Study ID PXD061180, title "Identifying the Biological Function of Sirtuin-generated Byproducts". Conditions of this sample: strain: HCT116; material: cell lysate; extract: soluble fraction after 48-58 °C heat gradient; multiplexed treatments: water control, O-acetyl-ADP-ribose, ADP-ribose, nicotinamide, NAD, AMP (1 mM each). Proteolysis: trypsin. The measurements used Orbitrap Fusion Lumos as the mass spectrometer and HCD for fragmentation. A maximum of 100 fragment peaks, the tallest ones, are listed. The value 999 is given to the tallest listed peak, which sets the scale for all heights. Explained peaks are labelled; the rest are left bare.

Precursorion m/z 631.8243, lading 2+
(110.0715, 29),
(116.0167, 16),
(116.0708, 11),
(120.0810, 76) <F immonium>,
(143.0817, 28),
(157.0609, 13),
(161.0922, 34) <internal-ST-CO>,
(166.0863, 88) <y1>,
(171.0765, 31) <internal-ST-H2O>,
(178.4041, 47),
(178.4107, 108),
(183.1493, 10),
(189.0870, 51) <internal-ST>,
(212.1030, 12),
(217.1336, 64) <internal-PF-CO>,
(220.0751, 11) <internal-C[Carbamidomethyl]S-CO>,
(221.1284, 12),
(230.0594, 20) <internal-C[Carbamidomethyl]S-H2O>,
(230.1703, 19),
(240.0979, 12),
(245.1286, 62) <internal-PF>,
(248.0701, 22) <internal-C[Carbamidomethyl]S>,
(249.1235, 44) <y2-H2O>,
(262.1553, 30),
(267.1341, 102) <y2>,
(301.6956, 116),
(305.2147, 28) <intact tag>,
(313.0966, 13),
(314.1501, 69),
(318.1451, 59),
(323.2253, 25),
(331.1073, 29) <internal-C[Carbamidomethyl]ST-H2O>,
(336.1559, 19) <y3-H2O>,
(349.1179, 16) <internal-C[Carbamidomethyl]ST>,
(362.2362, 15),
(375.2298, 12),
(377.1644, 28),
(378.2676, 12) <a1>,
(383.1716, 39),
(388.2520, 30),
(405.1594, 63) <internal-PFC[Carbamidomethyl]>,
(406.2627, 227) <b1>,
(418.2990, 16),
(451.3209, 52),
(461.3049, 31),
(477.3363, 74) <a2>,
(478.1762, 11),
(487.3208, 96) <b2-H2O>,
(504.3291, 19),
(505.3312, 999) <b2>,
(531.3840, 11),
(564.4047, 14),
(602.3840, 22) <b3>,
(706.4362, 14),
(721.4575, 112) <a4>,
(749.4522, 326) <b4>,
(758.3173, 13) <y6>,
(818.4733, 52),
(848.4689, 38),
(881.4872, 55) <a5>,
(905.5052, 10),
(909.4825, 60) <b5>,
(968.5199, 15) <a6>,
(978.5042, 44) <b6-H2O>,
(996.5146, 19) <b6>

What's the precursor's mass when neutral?
Computed: 1261.634 Da. Method: (m/z − 1.00728) × 2.

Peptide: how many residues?
8 amino acid residues.

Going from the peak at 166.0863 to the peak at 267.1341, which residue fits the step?
The step is 101.0478; threonine (T) has residue mass 101.0477 and matches it.

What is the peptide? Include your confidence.
[TMTpro]-TVPFC[Carbamidomethyl]STF [0.99]